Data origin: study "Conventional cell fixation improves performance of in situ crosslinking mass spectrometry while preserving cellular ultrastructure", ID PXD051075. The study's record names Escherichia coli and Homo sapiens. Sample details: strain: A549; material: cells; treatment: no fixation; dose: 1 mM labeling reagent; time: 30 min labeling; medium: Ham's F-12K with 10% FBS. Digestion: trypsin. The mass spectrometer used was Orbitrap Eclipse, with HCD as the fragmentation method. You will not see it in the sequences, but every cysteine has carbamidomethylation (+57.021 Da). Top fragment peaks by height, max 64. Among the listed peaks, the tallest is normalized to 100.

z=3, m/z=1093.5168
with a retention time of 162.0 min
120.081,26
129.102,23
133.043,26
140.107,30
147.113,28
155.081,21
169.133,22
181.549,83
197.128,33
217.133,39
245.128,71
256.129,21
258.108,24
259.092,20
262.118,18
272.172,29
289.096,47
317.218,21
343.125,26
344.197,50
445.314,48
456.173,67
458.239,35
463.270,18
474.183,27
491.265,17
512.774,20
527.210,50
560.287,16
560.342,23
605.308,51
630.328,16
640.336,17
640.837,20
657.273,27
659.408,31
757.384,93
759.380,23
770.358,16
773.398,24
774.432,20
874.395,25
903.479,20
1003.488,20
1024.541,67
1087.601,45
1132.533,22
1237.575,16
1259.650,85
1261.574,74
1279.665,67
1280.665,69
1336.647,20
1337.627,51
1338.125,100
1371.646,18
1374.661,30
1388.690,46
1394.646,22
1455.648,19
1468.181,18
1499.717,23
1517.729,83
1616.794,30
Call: FPVFNPATEEELCQVEEGDK(+56.03)EDVDKAVK (0.70); PFVFNPATEEELCQVEEGDK(+56.03)EDVDKAVK (0.05); other (0.25)
Observed mass: 3277.529 Da
Interpreted peaks (first sequence): 120.081 (imm. F) | 129.102 (y_1-H2O) | 133.043 (imm. C(cam)) | 147.113 (y_1) | 169.133 (internal PV-CO) | 197.128 (internal PV) | 217.133 (a_2) | 245.128 (b_2) | 259.092 (internal EE) | 262.118 (internal FN) | 289.096 (internal CQ) | 317.218 (y_3) | 344.197 (b_3) | 445.314 (y_4) | 458.239 (internal PVFN) | 463.270 (a_4) | 491.265 (b_4) | 560.342 (y_5) | 605.308 (b_5) | 630.328 (y_11++) | 657.273 (internal PATEEE) | 659.408 (y_6) | 773.398 (b_7) | 774.432 (y_7) | 903.479 (y_8) | 1003.488 (b_9) | 1087.601 (y_9) | 1132.533 (b_10) | 1259.650 (y_11) | 1261.574 (b_11) | 1337.627 (y_23++) | 1338.125 (y_23++ M+1) | 1374.661 (b_12) | 1388.690 (y_12) | 1394.646 (y_24++) | 1468.181 (y_25++) | 1499.717 (y_13-H2O) | 1517.729 (y_13) | 1616.794 (y_14)